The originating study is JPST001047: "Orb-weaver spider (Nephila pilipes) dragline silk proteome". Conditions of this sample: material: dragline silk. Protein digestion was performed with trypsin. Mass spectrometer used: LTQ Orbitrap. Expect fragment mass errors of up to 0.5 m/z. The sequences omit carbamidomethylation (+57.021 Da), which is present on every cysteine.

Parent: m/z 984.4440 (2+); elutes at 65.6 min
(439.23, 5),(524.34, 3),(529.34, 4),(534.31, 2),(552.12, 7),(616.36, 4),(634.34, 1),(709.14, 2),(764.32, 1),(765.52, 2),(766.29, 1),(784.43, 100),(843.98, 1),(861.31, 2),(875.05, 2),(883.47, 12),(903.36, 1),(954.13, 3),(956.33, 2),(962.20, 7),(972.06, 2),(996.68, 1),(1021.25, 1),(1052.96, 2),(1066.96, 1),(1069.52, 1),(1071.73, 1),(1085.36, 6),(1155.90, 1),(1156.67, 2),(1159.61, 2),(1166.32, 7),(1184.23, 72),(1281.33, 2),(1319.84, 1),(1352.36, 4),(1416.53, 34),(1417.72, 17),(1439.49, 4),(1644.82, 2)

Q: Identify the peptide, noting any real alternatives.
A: YCDIPCYLVPASPCPR (prob. 99%)

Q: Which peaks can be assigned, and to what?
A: {"y(7)+": 784.43, "b(9)+": 1184.23, "y(12)+": 1416.53, "y(12)+ isotope": 1417.72, "y(8)+": 883.47, "b(4)+": 552.12, "b(9)-H2O+": 1166.32, "b(8)+": 1085.36, "b(3)+": 439.23, "y(4)+": 529.34, "b(11)+": 1352.36, "y(5)+": 616.36, "b(12)+": 1439.49, "a(4)+": 524.34, "b(7)-H2O+": 954.13, "y(13)++": 765.52}

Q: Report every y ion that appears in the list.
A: y4, y5, y7, y8, y12 and y13.

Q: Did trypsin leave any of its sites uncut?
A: Count: 0.